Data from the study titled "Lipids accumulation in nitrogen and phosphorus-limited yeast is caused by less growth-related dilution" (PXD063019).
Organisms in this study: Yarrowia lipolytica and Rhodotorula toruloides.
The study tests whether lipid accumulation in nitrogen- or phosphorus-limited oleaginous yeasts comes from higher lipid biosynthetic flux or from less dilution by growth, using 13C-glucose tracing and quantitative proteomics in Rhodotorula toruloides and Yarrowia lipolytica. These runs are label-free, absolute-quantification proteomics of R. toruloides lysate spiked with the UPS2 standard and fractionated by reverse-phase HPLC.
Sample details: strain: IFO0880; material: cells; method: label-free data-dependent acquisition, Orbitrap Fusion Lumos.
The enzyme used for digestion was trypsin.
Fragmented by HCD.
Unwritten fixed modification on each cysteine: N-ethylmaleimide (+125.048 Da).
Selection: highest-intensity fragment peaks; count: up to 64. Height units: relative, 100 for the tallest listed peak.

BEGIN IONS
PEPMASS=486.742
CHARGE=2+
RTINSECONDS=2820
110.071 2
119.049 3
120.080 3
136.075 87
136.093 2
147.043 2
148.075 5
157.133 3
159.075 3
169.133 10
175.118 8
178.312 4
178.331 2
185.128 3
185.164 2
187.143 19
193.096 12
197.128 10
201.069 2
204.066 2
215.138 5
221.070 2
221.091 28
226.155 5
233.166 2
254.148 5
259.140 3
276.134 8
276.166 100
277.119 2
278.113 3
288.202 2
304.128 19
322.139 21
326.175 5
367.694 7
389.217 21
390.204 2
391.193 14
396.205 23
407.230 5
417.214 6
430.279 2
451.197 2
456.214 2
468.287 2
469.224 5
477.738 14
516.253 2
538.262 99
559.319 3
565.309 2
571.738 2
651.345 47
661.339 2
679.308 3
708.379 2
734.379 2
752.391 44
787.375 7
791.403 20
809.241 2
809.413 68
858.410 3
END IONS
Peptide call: YGTIFDTR [0.99]
Modified residues: none
Molecular formula: C44H65N11O14
Calculated mass: 971.4712 Da
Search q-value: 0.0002
Residues whose order the peaks leave open: none
Peak identities: 120.080 is immonium F, 136.075 is immonium Y, 159.075 is internal GT, 175.118 is y1, 187.143 is internal TI-CO, 193.096 is a2, 197.128 is internal TI-H2O, 215.138 is internal TI, 221.091 is b2, 259.140 is y2-NH3, 276.166 is y2, 304.128 is b3-H2O, 322.139 is b3, 326.175 is y5²⁺, 367.694 is y6-H2O²⁺, 391.193 is y3, 396.205 is y7-H2O²⁺, 417.214 is b4-H2O, 477.738 is p-H2O²⁺, 538.262 is y4, 651.345 is y5, 679.308 is b6-H2O, 734.379 is y6-H2O, 752.391 is y6, 791.403 is y7-H2O, 809.413 is y7